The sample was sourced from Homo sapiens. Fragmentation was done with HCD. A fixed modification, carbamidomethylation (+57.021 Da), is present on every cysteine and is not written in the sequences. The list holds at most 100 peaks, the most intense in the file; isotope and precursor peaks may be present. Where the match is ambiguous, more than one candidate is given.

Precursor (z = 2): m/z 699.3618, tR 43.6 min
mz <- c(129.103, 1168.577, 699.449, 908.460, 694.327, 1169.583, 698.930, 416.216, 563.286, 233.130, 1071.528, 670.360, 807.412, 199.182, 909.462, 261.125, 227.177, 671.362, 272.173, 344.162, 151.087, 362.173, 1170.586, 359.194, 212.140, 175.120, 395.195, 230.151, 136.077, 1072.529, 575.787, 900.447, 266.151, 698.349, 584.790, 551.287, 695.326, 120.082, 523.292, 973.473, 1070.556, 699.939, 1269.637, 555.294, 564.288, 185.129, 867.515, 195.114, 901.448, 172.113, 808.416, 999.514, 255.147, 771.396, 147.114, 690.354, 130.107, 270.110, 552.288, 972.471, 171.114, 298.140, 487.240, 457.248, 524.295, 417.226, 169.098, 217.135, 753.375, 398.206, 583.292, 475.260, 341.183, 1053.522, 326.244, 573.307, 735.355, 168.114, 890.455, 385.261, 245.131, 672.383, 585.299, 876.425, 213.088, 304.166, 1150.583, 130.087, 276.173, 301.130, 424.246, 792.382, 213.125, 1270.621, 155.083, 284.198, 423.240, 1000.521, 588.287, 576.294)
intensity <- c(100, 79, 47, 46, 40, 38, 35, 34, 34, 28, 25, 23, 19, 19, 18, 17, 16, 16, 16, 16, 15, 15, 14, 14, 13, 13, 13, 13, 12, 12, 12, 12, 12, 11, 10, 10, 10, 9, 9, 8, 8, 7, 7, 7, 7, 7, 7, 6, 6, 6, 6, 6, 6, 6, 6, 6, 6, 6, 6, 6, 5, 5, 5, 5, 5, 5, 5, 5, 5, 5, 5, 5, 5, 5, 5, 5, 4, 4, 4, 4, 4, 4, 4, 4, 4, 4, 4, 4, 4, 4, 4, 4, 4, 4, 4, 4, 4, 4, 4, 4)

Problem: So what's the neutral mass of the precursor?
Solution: By the relation M = (m/z − 1.00728) × 2, M is 1396.709 Da.

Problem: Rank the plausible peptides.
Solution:
1) KTPYTIMFGPDK - 99%

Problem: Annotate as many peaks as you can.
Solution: imm(F) 120.082; y1-H2O 129.103; y1-NH3 130.087; y1-H2O M+1 130.107; imm(Y) 136.077; y1 147.114; int. GP 155.083; b2-H2O 212.140; int. PD 213.088; b2-NH3 213.125; b2 230.151; int. PY-CO 233.130; int. IM 245.131; int. PY 261.125; int. GPD 270.110; y3-H2O 341.183; int. TPY-H2O 344.162; y3 359.194; int. TPY 362.173; y4-H2O 398.206; y4 416.216; int. PYTI 475.260; y5 563.286; y5 M+1 564.288; b5-H2O 573.307; y10-H2O^2 575.787; y10-H2O^2 M+1 576.294; y10^2 584.790; p-H2O^2 690.354; y6 694.327; y6 M+1 695.326; y7 807.412; y7 M+1 808.416; y8-H2O 890.455; y8 908.460; y8 M+1 909.462; y9-H2O 1053.522; y9 1071.528; y9 M+1 1072.529; y10 1168.577; y10 M+1 1169.583; y10 M+2 1170.586

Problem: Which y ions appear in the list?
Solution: y1, y3, y4, y5, y6, y7, y8, y9 and y10.

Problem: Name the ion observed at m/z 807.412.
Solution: The peak at m/z 807.412 comes from y7, that is, the last 7 residues (IMFGPDK), charge 1+.